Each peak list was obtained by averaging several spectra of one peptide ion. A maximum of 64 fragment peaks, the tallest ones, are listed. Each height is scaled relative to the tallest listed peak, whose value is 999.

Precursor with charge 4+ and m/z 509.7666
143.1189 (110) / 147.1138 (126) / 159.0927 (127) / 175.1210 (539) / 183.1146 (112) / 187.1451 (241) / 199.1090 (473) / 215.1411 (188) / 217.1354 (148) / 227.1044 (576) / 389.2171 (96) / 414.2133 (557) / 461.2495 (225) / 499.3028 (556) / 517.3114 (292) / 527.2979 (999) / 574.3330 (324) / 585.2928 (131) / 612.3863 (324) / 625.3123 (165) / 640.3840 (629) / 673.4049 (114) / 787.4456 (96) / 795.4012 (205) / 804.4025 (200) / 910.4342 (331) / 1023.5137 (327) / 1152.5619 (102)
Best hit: REQIIFPEIDYDKVDR
Conf.: 0.99
Mods: none
Share of listed intensity explained: 75%
Bond coverage: 11 of 15
Protein match: Large ribosomal subunit protein uL5 (rplE, P62399)
Location: 133-148
Taxon: Escherichia coli
What each peak is:
- y1, 175.1210
- internal PE-CO, 199.1090
- internal PE, 227.1044
- y3, 389.2171
- b3, 414.2133
- y4-H2O, 499.3028
- y4, 517.3114
- b4, 527.2979
- a5, 612.3863
- y10 2+, 625.3123
- b5, 640.3840
- b6, 787.4456
- y6, 795.4012
- y7, 910.4342
- y8, 1023.5137
- y9, 1152.5619

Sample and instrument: Source organism: Escherichia coli. How were the ions fragmented? By HCD.